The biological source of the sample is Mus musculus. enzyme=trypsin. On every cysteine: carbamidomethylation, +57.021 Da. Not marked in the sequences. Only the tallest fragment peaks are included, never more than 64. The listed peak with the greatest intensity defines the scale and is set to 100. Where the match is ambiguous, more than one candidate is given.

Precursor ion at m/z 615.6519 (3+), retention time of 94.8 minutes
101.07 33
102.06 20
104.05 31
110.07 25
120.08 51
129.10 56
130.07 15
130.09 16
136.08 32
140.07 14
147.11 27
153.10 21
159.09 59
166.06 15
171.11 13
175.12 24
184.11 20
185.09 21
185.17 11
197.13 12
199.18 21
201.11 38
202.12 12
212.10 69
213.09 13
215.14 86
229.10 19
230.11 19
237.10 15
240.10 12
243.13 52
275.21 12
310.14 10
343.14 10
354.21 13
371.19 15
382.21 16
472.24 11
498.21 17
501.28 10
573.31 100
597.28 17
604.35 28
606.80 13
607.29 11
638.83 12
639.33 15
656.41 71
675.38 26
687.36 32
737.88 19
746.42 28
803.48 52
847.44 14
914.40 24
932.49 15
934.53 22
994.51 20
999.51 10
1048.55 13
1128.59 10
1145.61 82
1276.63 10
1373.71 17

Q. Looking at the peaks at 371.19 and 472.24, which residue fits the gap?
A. The spacing of 101.05 matches threonine (T), whose residue mass is 101.05.

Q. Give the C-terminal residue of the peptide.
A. Lysine, i.e. K.

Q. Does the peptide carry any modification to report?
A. Nope.

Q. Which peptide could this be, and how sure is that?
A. {"LEQTPMPNMFGGGPLKK": "very strong"}

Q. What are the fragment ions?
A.
- 573.31: y(11)(2+)
- 215.14: a(2)
- 1145.61: y(11)
- 656.41: y(7)
- 212.10: internal PN
- 129.10: y(1)-H2O
- 243.13: b(2)
- 803.48: y(8)
- 120.08: imm(F)
- 201.11: internal PM-CO
- 101.07: imm(Q)
- 687.36: y(13)(2+)
- 104.05: imm(M)
- 147.11: y(1)
- 934.53: y(9)
- 102.06: imm(E)
- 184.11: internal PN-CO
- 230.11: internal QT
- 229.10: internal PM
- 737.88: y(14)(2+)
- 1373.71: y(13)
- 130.09: y(1)-NH3
- 371.19: b(3)
- 639.33: y(12)(2+) iso1
- 1048.55: y(10)
- 202.12: internal QT-CO
- 638.83: y(12)(2+)
- 275.21: y(2)
- 472.24: b(4)
- 343.14: internal MPN
- 1128.59: y(11)-NH3

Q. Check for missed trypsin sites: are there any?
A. Total missed: 1 (after K16).